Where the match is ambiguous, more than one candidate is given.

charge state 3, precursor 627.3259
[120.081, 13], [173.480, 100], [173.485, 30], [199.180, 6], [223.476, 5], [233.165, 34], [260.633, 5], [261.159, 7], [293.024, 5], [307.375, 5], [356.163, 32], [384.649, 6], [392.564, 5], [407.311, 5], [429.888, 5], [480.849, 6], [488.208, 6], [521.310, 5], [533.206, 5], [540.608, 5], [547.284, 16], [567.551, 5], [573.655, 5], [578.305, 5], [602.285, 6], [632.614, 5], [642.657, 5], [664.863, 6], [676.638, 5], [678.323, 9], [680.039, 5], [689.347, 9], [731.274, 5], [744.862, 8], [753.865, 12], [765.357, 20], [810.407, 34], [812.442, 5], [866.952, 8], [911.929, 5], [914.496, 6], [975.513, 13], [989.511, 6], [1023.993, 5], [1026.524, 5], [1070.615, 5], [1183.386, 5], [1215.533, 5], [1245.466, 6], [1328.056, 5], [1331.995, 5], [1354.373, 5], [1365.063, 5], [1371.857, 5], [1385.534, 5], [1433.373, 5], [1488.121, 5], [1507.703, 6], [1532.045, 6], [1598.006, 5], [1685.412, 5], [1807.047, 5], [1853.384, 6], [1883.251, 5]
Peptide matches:
  FLLENC[Carbamidomethyl]KPDLEFINK (prob. 99%)
Chemical formula: C86H134N20O25S; Monoisotopic mass: 1878.9550 Da; Precursor error: +0.5 ppm; Bond coverage: 7 of 14; Organism: Chlamydomonas reinhardtii
Ions assigned: 120.08 immonium F, 233.17 a2, 261.16 b2, 521.31 y4, 540.61 y13³⁺, 578.31 y14³⁺, 602.29 int. PDLEF, 689.35 y11²⁺, 744.86 b12-H2O²⁺, 753.87 b12²⁺, 810.41 b13²⁺, 866.95 y14²⁺, 975.51 y8

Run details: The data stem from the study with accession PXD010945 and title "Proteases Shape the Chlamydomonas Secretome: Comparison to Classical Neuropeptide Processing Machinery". This sample is of Chlamydomonas reinhardtii origin. Experimental condition: material: soluble secretome of mating gametes; extract: SDS-PAGE gel slice, tryptic digest. Proteolytic enzyme: trypsin. Instrument: Orbitrap Fusion, HCD.